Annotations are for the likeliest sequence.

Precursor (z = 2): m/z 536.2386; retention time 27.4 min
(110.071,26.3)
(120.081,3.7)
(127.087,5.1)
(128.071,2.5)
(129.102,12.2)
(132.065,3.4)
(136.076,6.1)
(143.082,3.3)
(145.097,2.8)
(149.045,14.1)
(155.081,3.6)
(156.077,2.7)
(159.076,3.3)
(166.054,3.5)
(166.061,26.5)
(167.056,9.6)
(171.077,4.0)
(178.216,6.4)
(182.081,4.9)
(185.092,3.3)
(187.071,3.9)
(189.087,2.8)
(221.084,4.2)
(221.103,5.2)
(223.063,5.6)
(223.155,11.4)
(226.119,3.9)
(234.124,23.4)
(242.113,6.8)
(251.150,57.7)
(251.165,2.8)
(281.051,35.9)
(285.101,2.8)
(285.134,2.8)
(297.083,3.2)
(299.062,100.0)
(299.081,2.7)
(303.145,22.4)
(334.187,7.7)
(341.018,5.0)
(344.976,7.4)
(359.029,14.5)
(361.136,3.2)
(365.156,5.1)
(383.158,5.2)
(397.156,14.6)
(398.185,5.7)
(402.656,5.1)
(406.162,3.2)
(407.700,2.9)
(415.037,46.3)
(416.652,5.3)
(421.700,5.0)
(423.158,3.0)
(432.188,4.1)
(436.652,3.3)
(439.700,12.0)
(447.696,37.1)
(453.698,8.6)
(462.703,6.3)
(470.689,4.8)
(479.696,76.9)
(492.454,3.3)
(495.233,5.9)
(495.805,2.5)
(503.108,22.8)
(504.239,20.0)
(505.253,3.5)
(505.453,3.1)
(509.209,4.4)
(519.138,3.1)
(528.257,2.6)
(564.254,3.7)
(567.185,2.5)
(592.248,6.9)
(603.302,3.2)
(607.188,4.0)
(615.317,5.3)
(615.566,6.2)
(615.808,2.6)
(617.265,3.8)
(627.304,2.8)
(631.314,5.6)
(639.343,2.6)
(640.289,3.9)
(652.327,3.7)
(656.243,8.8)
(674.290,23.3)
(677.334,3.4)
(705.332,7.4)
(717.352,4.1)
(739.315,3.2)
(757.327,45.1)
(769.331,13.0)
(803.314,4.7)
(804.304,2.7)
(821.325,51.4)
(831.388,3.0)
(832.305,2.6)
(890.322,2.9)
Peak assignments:
| m/z | ion |
|---|---|
| 110.071 | H immonium |
| 120.081 | F immonium |
| 223.155 | a2 |
| 251.150 | b2 |
| 285.134 | y2-H2O |
| 303.145 | y2 |
| 334.187 | b3-CH4SO |
| 398.185 | b3 |
| 402.656 | y7-NH3^2 |
| 432.188 | y3 |
| 447.696 | y8-CH4SO^2 |
| 453.698 | b8^2 |
| 470.689 | y8-H2O^2 |
| 479.696 | y8^2 |
| 504.239 | precursor-CH4SO^2 |
| 617.265 | y5 |
| 640.289 | b6 |
| 674.290 | y6 |
| 705.332 | b7-CH4SO |
| 757.327 | y7-CH4SO |
| 769.331 | b7 |
| 803.314 | y7-H2O |
| 804.304 | y7-NH3 |
| 821.325 | y7 |
Top candidate: IHM(+15.99)GGQEHF, probability 99%
Explained intensity: 43% | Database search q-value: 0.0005 | Source protein: Aldehyde oxidase (AOX1, Q06278) | Location: 743-751 | Species: Homo sapiens | Neutral mass: 1070.463 Da

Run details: The sample was prepared from Homo sapiens. Sample details: extract: HLA-I bound peptides (immunoprecipitation). No enzymatic digestion preceded the measurement of these peptides. MS2 spectra: HCD, acquired on Orbitrap Fusion Lumos.